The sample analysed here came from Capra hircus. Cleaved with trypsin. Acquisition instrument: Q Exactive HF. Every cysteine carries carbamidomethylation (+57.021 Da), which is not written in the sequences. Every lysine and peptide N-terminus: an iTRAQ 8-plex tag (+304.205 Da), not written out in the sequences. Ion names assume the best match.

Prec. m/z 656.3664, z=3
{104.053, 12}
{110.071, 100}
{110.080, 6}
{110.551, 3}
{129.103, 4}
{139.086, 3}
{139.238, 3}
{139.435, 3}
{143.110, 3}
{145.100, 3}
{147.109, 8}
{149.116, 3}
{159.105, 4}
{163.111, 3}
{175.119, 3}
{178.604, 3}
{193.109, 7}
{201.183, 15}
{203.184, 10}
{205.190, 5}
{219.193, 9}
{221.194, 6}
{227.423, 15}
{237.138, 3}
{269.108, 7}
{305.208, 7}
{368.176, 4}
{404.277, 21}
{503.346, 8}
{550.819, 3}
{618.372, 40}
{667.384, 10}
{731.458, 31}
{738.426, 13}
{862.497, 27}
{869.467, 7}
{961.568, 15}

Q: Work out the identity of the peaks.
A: 667.384 y3; 738.426 y4; 869.467 y5; 404.277 b1; 503.346 b2; 618.372 b3; 731.458 b4; 862.497 b5; 961.568 b6; 368.176 MVH internal; 104.053 M immonium; 110.071 H immonium; 305.208 tag ion

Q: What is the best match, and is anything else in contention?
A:
1. VVDLMVHMASKE, almost certain, 99%

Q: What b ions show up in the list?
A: b1, b2, b3, b4, b5 and b6.

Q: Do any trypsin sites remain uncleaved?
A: 1, located after K11.

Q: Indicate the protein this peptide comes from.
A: Glyceraldehyde-3-phosphate dehydrogenase (GAPDH, A0A452FNW6), residues 322 to 333; number of other genes with the same peptide: 6.

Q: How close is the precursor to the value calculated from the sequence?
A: -3.4 ppm, based on a calculated m/z of 656.3686.